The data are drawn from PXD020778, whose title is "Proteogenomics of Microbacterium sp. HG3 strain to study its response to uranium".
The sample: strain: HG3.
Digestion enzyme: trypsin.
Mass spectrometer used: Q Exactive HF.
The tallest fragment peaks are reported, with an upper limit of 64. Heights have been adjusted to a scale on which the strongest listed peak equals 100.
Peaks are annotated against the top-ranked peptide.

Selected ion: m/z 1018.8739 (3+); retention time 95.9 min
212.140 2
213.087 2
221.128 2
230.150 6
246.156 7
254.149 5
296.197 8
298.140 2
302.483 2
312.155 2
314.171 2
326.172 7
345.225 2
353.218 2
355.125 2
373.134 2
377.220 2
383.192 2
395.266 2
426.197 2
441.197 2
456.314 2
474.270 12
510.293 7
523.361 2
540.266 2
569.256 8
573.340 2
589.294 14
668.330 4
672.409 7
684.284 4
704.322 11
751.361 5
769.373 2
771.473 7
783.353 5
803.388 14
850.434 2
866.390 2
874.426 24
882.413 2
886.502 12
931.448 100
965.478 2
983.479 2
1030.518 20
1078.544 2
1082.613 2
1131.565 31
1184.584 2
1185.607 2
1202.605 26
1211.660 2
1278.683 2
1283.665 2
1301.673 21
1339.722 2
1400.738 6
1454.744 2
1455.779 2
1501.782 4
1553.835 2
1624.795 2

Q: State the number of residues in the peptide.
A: Length: 30 residues.

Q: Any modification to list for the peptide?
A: No.

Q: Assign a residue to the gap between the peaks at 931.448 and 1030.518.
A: The spacing of 99.070 matches valine (V), whose residue mass is 99.068.

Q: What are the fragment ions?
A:
- y2, 246.156
- y3, 345.225
- y5, 589.294
- y6, 704.322
- y7, 803.388
- y8, 874.426
- y9, 931.448
- y10, 1030.518
- y11, 1131.565
- y12, 1202.605
- y13, 1301.673
- y14, 1400.738
- y15, 1501.782
- b3, 377.220
- b4, 474.270
- b5, 573.340
- b6, 672.409
- b7, 771.473
- b8, 886.502
- b10, 1082.613
- b11, 1211.660
- b13, 1339.722
- b14, 1454.744
- b15, 1553.835
- y12-H2O, 1184.584
- y13-H2O, 1283.665
- a2, 221.128
- internal TK-H2O, 212.140
- internal DP, 213.087
- internal TK, 230.150
- internal PVV, 296.197
- internal VDP, 312.155
- internal VVD, 314.171
- internal PVE, 326.172
- internal EGAD, 373.134
- internal PVEG, 383.192
- internal PVVV, 395.266
- internal DPVE, 441.197
- internal PVVVD, 510.293
- internal PVEGAD, 569.256

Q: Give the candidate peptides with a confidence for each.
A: FTKPVVVDPVEGADVTVVATVGAVDDEVAR 99%

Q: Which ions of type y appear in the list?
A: y2, y3, y5, y6, y7, y8, y9, y10, y11, y12, y13, y14 and y15.

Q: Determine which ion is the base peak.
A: It is y9 at m/z 931.448: the last 9 residues (GAVDDEVAR), charge 1+.

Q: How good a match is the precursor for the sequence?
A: The calculated m/z is 1018.8713, so the error is +2.5 ppm.